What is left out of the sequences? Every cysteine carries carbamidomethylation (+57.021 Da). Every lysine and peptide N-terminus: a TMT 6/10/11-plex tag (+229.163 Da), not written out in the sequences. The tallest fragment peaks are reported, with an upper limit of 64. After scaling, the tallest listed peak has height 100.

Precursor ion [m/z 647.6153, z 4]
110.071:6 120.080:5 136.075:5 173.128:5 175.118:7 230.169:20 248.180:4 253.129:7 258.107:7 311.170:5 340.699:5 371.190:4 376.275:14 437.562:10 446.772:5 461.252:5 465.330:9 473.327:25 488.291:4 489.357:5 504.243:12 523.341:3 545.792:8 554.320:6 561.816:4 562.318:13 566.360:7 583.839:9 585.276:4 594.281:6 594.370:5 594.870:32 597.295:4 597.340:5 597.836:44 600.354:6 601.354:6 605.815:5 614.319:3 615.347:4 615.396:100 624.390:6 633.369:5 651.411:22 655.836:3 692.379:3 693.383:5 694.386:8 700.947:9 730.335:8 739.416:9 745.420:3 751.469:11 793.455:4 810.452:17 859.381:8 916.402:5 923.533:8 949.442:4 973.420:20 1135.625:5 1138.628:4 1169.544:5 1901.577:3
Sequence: CNPEEGGITVLGSDKVPK
Estimated confidence: near certain, 99%
Not ruled out: none in contention
Share of listed intensity explained: 33%
Bonds covered: 13 of 17
Protein's organism: Felis catus
Order not fixed by the main ion series: C1-N2, P3-E4, S13-D14, K15-V16
Explained peaks: 594.870 y7++; 473.327 y2; 651.411 y8++; 230.169 whole tag; 973.420 b7; 376.275 y1; 504.243 b2; 751.469 y10++; 465.330 y4++; 700.947 y9++; 859.381 b5; 730.335 b4; 566.360 y6++; 916.402 b6; 1169.544 b9-H2O

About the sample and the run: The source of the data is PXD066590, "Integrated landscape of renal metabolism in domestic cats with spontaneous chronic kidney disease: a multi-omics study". This sample is of Felis catus origin. The sample: material: kidney cortex. Digestion protease: trypsin. Analysis was carried out on Orbitrap Fusion Lumos.